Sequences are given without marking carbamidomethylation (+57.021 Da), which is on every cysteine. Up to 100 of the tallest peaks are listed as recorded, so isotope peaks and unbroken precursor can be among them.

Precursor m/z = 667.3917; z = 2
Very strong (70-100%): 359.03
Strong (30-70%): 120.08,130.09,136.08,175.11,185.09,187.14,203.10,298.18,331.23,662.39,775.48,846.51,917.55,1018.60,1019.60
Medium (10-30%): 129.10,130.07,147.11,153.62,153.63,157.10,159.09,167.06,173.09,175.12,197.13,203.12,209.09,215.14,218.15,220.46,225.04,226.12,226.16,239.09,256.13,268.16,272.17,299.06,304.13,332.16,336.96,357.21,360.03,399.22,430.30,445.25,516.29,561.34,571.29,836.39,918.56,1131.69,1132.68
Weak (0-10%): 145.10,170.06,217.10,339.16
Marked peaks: y1-H2O = 129.10 | y1-NH3 = 130.09 | int TA-CO = 145.10 | y1 = 147.11 | int TA = 173.09 | a2 = 175.11 | b2-H2O = 185.09 | int TL-CO = 187.14 | int TL-H2O = 197.13 | b2 = 203.10 | int TL = 215.14 | y2 = 218.15 | b3-H2O = 298.18 | y3 = 331.23 | int TMV = 332.16 | int LTAA = 357.21 | b4-H2O = 399.22 | y4 = 430.30 | int ITMV = 445.25 | y5 = 561.34 | y6 = 662.39 | y7 = 775.48 | y8 = 846.51 | y9 = 917.55 | y9 iso1 = 918.56 | y10 = 1018.60 | y10 iso1 = 1019.60 | y11 = 1131.69 | y11 iso1 = 1132.68
First choice: TTLTAAITMVLAK, probability 0.99
Chemical formula: C59H108N14O18S
Theoretical neutral mass: 1332.7687 Da
Error: +0.1 ppm
Backbone bonds with an ion: 11 of 12
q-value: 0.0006
Neutral mass: 1332.769 Da

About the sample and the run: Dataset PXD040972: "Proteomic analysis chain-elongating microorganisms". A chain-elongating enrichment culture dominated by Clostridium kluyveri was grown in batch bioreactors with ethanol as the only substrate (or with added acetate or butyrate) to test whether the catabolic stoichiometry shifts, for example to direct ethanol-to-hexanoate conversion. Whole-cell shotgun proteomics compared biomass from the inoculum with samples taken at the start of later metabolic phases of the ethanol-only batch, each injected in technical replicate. Conditions of this sample: organism: Clostridium kluyveri-dominated enrichment culture; material: cell pellet; medium: mineral medium. Digestion protease: trypsin. Spectra were recorded on Q Exactive using HCD fragmentation.